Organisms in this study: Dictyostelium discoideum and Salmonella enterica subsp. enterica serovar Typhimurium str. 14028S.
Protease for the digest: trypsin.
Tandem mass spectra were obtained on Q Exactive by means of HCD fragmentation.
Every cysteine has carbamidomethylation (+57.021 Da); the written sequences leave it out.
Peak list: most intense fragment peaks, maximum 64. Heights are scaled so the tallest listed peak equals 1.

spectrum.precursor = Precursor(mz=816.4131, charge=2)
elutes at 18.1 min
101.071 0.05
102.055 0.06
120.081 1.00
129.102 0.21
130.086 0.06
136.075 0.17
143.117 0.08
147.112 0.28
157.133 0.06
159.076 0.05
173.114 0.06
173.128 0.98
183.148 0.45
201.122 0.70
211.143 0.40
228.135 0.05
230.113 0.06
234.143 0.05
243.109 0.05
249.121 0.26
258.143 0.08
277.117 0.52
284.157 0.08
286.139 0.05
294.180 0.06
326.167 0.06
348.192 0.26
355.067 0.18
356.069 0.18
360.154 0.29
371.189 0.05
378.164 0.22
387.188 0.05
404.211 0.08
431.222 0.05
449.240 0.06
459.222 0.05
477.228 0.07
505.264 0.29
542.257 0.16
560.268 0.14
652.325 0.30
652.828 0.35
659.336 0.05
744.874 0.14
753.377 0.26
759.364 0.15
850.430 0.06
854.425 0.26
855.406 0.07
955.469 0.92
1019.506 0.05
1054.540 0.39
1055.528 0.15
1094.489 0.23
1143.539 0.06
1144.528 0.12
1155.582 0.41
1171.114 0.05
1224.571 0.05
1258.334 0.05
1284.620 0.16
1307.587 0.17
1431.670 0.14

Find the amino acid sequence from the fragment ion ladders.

At charge 2+, a precursor m/z of 816.4131 gives a neutral mass of 1630.812 Da.

Reading from the C-terminal end, the y series starts at water plus a proton (19.018):
y1 147.112: +128.094 = K
y3 404.211: +257.099 = a gap consistent with A + W, or C(+57.02) + P, or E + Q
y4 505.264: +101.053 = T
y5 652.325: +147.061 = F
y6 753.377: +101.052 = T
y7 854.425: +101.048 = T
y8 955.469: +101.044 = T
y9 1054.540: +99.071 = V
y10 1155.582: +101.042 = T
y11 1284.620: +129.038 = E
Delta mass, final y ion to intact peptide (MH+): 347.20 = a gap, left open

b ions, from the N-terminus, starting at a proton (1.007):
b2 201.122: +200.115 = a gap consistent with L/I + S, or T + V
b3 348.192: +147.070 = F
b4 477.228: +129.036 = E

Sequence with mass gaps: {200.115}FETVTTTFT{257.099}K.

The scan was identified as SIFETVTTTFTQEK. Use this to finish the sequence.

- SI: calculated 200.116, observed 200.115
- QE: calculated 257.101, observed 257.099
The peptide's calculated mass is 1630.809 Da.

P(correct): 99%
Interpreted peaks: imm F (120.081); a_2 (173.128); y_8 (955.469); b_2 (201.122); int. FE (277.117); y_10 (1155.582); y_9 (1054.540); y_5 (652.325); int. FET-H2O (360.154); y_4 (505.264); y_1 (147.112); b_3 (348.192); y_7 (854.425); y_6 (753.377); int. TF (249.121); int. FET (378.164); y_1-H2O (129.102); y_11 (1284.620); b_5-H2O (560.268); y_3 (404.211); y_2-H2O (258.143); b_4 (477.228); y_1-NH3 (130.086); a_4 (449.240); imm E (102.055); int. TQ (230.113); b_4-H2O (459.222); b_6-H2O (659.336); y_3-NH3 (387.188); imm Q (101.071)